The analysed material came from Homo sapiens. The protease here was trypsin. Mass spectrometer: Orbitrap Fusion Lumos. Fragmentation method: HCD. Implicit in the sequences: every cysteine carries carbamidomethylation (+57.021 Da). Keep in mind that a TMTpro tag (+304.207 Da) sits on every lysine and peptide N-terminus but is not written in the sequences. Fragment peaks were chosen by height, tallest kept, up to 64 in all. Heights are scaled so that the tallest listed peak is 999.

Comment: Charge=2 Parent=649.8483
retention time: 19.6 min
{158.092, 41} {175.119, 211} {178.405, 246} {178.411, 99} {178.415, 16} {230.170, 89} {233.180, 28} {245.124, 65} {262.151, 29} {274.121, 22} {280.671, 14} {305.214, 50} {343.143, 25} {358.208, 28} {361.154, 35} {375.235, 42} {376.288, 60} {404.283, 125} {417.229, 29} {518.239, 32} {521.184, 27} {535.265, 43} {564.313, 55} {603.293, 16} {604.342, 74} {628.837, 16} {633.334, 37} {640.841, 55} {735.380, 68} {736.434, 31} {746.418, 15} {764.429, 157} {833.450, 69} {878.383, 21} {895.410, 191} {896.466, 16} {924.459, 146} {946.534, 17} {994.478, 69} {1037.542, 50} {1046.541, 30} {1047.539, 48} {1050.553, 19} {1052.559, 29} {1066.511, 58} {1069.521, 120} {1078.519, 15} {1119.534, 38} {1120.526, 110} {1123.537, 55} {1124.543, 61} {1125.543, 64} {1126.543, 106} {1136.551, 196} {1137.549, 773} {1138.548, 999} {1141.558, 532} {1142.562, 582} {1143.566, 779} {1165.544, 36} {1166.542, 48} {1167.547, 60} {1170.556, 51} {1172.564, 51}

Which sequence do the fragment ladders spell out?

Precursor: m/z 649.8483; charge: 2+; neutral mass: 1297.682 Da.

y series from the C-terminal end, starting value H2O + H+ (19.018):
y1 175.119: +156.101 = R
y2 262.151: +87.032 = S
y3 375.235: +113.084 = L/I
y4 535.265: +160.030 = C(+57.02)
y6 735.380: +200.115 = perhaps L/I + S, or T + V (order unknown)
y7 895.410: +160.030 = C(+57.02)
Between the last y ion and the whole peptide (MH+): 403.28 = V with the terminal +304.21

b series | from N-terminus | start H+ (1.007):
b1 404.283: +403.276 = V with the terminal +304.21
b2 564.313: +160.030 = C(+57.02)
b4 764.429: +200.116 = perhaps L/I + S, or T + V (order unknown)
b5 924.459: +160.030 = C(+57.02)
b6 1037.542: +113.083 = L/I
Gap between the last b ion and the whole peptide (MH+, less water): 243.14 = perhaps R + S (order unknown)

Reading, N- to C-terminus: VC(200.116 Da)CLSR (unresolved stretches are given as masses). L stands for leucine or isoleucine, which have the same mass.

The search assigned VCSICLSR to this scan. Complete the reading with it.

Gap 200.116 -> SI (200.116)
Calculated mass 1297.681 Da; observed 1297.682 Da.

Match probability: 0.99
Annotation:
y1+ +R 175.119
y2+ +S 262.151
y3+ +L 375.235
y4+ +C 535.265
y6+ +SI 735.380
y7+ +C 895.410
b1+ +V 404.283
b2+ +C 564.313
b4+ +SI 764.429
b5+ +C 924.459
b6+ +L 1037.542
y1-NH3+ 158.092
y2-NH3+ 245.124
y3-NH3+ 358.208
y4-NH3+ 518.239
y7-NH3+ 878.383
b3-H2O+ 633.334
b4-H2O+ 746.418
a1+ 376.288
a4+ 736.434
a5+ 896.466
parent-H2O++ 640.841
internal-CSI-H2O 343.143
internal-CSI 361.154
internal-CSIC 521.184
intact tag 305.214